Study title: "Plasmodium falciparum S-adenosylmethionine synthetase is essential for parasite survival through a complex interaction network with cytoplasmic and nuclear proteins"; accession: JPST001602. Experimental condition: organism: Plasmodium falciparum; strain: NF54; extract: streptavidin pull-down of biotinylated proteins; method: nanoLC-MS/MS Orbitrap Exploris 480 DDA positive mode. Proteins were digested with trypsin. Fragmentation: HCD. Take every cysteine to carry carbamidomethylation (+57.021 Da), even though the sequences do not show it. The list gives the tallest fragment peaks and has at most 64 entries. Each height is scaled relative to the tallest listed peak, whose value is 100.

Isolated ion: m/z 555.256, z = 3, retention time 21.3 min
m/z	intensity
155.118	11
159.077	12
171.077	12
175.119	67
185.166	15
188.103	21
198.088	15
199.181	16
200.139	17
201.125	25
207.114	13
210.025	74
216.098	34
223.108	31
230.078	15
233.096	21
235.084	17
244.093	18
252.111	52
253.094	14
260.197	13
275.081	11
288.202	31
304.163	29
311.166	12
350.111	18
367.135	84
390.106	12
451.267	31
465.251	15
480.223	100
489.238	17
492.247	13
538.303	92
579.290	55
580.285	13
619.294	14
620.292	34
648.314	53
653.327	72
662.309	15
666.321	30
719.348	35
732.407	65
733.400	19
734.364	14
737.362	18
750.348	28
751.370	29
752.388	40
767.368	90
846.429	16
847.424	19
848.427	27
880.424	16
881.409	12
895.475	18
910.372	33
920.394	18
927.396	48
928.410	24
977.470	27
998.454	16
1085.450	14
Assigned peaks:
* 159.077 = int. SA
* 175.119 = y1
* 230.078 = int. ND
* 235.084 = b2-NH3
* 252.111 = b2
* 253.094 = int. HD
* 275.081 = int. CN
* 288.202 = y2
* 350.111 = b3-NH3
* 367.135 = b3
* 390.106 = int. CND
* 451.267 = y3
* 480.223 = b4
* 538.303 = y4
* 579.290 = b5
* 648.314 = b6-H2O
* 653.327 = y5
* 666.321 = b6
* 719.348 = b7-H2O
* 737.362 = b7
* 750.348 = y6-NH3
* 767.368 = y6
* 910.372 = y7-NH3
* 927.396 = y7
* 998.454 = y8
* 1085.450 = y9
Sequence: NHDIVSACNDSYIR
Est. probability: 0.99
Share of listed intensity explained: 56%
Stretches of unproven order: N1-H2